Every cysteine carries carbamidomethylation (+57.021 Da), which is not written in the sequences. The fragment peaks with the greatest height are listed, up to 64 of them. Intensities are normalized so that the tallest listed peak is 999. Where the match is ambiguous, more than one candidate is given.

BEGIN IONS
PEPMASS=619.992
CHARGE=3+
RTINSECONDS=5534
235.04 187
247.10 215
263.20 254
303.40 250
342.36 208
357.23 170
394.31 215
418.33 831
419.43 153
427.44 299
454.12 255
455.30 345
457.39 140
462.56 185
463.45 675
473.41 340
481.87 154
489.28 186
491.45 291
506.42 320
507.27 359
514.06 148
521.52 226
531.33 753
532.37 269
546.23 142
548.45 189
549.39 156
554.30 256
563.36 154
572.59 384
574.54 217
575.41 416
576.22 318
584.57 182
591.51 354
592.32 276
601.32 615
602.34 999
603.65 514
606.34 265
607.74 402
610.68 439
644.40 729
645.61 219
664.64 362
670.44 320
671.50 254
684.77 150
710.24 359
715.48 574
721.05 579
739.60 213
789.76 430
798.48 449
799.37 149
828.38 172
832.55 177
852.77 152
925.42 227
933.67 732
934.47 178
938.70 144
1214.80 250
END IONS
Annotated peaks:
418.33  y3
531.33  y4
644.40  y5
463.45  y8^2+
721.05  b13^2+
715.48  y6
798.48  y14^2+
607.74  b11^2+
572.59  b10^2+
664.64  b12^2+
491.45  b4
532.37  y4 isotope
606.34  b5
263.20  b2
1214.80  b11
832.55  b7
563.36  b10-H2O^2+
419.43  y3 isotope
684.77  y12^2+
514.06  y9^2+
Interpretation: YVIDDPETPLALLDQR
Confidence: confident, 99%
Modifications: none
Chemical formula: C83H132N20O28
Share of listed intensity explained: 38%
Bond coverage: 9 of 15
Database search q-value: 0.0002
Species: Myxococcus xanthus
Observed mass: 1856.954 Da
Residues whose order the peaks leave open: Y1-V2, I3-D4, P6-E7, P9-L10, D14-R16

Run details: The biological material was derived from Myxococcus xanthus DK 1622. Proteomics of Myxococcus xanthus colony boundaries formed between wild-type DK1622 and the incompatible immunity mutant ΔMXAN_0049 on agar plates. Cells from the boundary zone are compared with cells from non-boundary interaction zones (DK1622 against DK1622 and ΔMXAN_0049 against ΔMXAN_0049), with three biological replicates each. Sample details: strain: DK1622; material: colony cells from interaction zone; medium: CTT agar (1.5%); pairing: wild type with wild type (non-boundary); genotype: wild type. The protein sample was treated with trypsin for digestion. Fragmentation was carried out by CID, with LTQ Orbitrap Velos as the instrument. Fragment m/z values are accurate only to about 0.5.